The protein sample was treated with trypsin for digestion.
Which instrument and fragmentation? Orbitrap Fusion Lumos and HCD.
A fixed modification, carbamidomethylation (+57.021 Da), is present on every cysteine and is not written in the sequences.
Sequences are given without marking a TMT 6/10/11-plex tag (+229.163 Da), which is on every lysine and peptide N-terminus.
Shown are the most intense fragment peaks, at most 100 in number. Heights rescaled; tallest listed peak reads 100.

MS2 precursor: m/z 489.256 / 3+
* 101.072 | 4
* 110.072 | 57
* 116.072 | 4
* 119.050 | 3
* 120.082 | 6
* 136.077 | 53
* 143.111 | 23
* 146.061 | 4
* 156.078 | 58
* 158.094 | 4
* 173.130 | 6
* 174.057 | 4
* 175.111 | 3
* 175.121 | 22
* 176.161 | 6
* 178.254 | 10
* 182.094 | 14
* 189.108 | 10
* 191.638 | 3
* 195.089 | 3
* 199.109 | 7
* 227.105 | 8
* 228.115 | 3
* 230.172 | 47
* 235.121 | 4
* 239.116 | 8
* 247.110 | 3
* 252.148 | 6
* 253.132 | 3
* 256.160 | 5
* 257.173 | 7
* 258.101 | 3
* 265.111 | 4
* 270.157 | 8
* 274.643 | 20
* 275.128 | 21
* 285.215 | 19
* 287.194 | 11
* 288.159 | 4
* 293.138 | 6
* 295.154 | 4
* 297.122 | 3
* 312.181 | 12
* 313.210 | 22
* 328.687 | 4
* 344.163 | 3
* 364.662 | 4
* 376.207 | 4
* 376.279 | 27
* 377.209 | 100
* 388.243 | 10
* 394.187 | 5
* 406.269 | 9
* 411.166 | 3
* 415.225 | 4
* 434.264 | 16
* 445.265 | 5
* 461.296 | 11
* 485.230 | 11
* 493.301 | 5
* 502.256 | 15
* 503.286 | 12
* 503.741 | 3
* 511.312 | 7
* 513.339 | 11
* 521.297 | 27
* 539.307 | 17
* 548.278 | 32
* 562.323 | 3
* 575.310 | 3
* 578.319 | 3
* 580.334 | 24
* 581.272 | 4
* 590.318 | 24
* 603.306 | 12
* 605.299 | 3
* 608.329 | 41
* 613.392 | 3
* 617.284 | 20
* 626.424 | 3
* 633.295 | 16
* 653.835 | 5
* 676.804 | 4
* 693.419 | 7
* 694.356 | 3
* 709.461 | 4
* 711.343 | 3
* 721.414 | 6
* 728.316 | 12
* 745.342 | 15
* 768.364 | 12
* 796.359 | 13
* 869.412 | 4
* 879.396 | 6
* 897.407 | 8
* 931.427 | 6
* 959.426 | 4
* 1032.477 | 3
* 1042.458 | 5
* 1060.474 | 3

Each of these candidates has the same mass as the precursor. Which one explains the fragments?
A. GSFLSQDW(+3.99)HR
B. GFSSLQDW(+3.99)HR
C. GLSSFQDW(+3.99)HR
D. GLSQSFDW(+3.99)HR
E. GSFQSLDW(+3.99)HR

B

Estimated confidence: very likely, 90%
Assigned peaks: [(175.121, "y(1)"), (312.181, "y(2)"), (502.256, "y(3)"), (617.284, "y(4)"), (745.342, "y(5)"), (287.194, "b(1)"), (434.264, "b(2)"), (521.297, "b(3)"), (608.329, "b(4)"), (721.414, "b(5)"), (158.094, "y(1)-17"), (295.154, "y(2)-17"), (485.230, "y(3)-17"), (728.316, "y(5)-17"), (364.662, "y(5)-17^2"), (503.286, "b(3)-18"), (590.318, "b(4)-18"), (406.269, "a(2)"), (493.301, "a(3)"), (580.334, "a(4)"), (693.419, "a(5)"), (288.159, "SSL internal"), (101.072, "Imm-Q"), (110.072, "Imm-H"), (120.082, "Imm-F"), (230.172, "tag ion")]